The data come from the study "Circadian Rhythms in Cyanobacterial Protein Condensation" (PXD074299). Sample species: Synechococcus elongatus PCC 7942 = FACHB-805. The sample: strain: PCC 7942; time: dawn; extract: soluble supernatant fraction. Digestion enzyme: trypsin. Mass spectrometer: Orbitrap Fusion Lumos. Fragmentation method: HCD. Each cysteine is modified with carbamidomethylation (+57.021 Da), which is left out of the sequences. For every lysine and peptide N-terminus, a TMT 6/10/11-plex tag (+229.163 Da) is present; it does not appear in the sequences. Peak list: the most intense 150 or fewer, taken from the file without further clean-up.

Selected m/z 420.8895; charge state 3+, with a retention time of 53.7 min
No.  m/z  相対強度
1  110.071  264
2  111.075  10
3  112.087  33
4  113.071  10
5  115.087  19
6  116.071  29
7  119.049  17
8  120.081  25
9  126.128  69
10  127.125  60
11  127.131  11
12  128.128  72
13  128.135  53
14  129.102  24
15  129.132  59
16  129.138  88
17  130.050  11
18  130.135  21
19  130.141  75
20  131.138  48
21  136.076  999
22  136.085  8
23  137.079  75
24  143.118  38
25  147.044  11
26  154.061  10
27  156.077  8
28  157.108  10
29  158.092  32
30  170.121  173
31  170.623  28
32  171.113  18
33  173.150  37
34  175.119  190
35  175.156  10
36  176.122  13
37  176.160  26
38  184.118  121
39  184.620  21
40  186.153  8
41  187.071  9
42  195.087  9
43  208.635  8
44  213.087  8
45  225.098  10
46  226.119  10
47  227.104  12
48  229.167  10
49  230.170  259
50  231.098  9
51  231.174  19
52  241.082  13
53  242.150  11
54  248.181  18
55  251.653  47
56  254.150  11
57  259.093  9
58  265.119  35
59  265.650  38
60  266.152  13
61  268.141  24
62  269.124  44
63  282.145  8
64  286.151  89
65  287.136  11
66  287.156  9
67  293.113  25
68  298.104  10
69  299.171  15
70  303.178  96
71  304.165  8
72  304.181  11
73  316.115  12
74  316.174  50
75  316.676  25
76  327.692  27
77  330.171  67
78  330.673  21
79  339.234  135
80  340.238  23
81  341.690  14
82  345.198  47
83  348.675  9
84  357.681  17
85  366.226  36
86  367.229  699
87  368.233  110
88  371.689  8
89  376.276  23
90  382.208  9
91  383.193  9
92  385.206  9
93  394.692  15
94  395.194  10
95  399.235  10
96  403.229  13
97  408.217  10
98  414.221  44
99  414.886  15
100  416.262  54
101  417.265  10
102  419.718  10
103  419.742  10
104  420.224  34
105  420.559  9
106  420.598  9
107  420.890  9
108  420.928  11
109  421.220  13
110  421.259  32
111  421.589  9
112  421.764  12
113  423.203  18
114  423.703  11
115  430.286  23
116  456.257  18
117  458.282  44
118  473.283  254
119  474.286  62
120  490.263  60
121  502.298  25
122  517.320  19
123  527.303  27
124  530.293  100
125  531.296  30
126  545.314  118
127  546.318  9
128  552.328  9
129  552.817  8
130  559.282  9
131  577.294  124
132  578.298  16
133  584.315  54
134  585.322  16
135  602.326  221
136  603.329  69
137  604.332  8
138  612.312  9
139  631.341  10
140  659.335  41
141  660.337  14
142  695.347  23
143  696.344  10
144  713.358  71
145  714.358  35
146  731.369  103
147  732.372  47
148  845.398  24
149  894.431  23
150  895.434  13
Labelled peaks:
m/z 175.119: y1 +R
m/z 303.178: y2 +Q
m/z 416.262: y3 +L
m/z 208.635: y3++
m/z 473.283: y4 +G
m/z 602.326: y5 +E
m/z 731.369: y6 +E
m/z 894.431: y7 +Y
m/z 367.229: b1 +H
m/z 184.118: b1++
m/z 530.293: b2 +Y
m/z 265.650: b2++
m/z 659.335: b3 +E
m/z 330.171: b3++
m/z 394.692: b4++ +E
m/z 845.398: b5 +G
m/z 423.203: b5++
m/z 157.108: y1-H2O
m/z 158.092: y1-NH3
m/z 286.151: y2-NH3
m/z 399.235: y3-NH3
m/z 456.257: y4-NH3
m/z 584.315: y5-H2O
m/z 713.358: y6-H2O
m/z 339.234: a1
m/z 502.298: a2
m/z 631.341: a3
m/z 414.886: p-H2O+++
m/z 420.890: p+++
m/z 143.118: internal-GL-CO
m/z 171.113: internal-GL
m/z 187.071: internal-EG
m/z 231.098: internal-EE-CO
m/z 241.082: internal-EE-H2O
m/z 242.150: internal-LQ
m/z 259.093: internal-EE
m/z 265.119: internal-YE-CO
m/z 293.113: internal-YE
m/z 298.104: internal-EEG-H2O
m/z 299.171: internal-GLQ
m/z 316.115: internal-EEG
m/z 110.071: H immonium
m/z 112.087: R-NH3 immonium
m/z 136.076: Y immonium
m/z 230.170: cleaved tag
m/z 126.128: reporter ion
m/z 127.125: reporter ion
m/z 127.131: reporter ion
m/z 128.128: reporter ion
m/z 128.135: reporter ion
m/z 129.132: reporter ion
m/z 129.138: reporter ion
m/z 130.135: reporter ion
m/z 130.141: reporter ion
m/z 131.138: reporter ion
m/z 111.075: H immonium iso1
m/z 137.079: Y immonium iso1
m/z 176.122: y1 iso1
m/z 184.620: b1++ iso1
m/z 231.174: cleaved tag iso1
m/z 266.152: b2++ iso1
m/z 287.156: y2-NH3 iso1
m/z 304.181: y2 iso1
m/z 330.673: b3++ iso1
m/z 340.238: a1 iso1
m/z 368.233: b1 iso1
m/z 395.194: b4++ iso1
m/z 417.265: y3 iso1
m/z 421.220: p+++ iso1
m/z 423.703: b5++ iso1
m/z 474.286: y4 iso1
m/z 531.296: b2 iso1
m/z 585.322: y5-H2O iso1
m/z 603.329: y5 iso1
m/z 604.332: y5 iso2
m/z 660.337: b3 iso1
m/z 732.372: y6 iso1
m/z 895.434: y7 iso1
Best candidate: HYEEGLQR
Confidence: near certain, 99%
Lower-ranked matches: none close
Mods: only the fixed ones
Molecular formula: C52[13C]4H86N15[15N]O17
Monoisotopic mass: 1259.6461 Da
Error: +0.4 ppm
Matched intensity: 76%
Precursor neutral mass: 1259.647 Da
Order not fixed by the main ion series: none
Probable co-eluting peptide: DISHSSVER [z=3] - y2 304.165, y3 403.229, b2 458.282, y4 490.263, b3 545.314, y5 577.294, y6 714.358